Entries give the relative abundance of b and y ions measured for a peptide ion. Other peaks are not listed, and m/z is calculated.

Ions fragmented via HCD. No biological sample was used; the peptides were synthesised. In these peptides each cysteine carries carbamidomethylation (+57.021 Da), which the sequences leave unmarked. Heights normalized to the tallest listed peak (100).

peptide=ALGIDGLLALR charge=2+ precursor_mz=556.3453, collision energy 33
175.119 7 y1
185.128 36 b2
242.150 41 b3
288.203 5 y2
355.234 4 b4
359.240 12 y3
470.261 3 b5
472.324 20 y4
527.282 2 b6
585.408 6 y5
640.366 1 b7
642.430 50 y6
757.457 100 y7
870.541 12 y8
927.562 93 y9

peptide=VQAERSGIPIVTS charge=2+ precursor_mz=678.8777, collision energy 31
106.050 1 y1
207.098 38 y2
228.134 11 b2
299.171 2 b3
306.166 8 y3
364.688 2 b7 2+
421.230 11 b8 2+
469.756 58 b9 2+
516.303 17 y5
526.298 13 b10 2+
575.833 4 b11 2+
584.315 3 b5
626.356 4 b12 2+
671.347 1 b6
728.369 6 b7
841.453 100 b8
938.505 2 b9
1051.589 58 b10
1058.584 2 y10
1129.621 10 y11
1150.658 35 b11

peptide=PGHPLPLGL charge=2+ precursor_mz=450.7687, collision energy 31
132.102 35 y1
189.123 47 y2
251.642 14 b5 2+
292.140 37 b3
300.169 25 b6 2+
302.207 7 y3
356.711 1 b7 2+
385.221 3 b8 2+
389.193 18 b4
399.260 26 y4
502.277 100 b5
512.344 3 y5
599.330 10 b6
712.414 21 b7
769.436 22 b8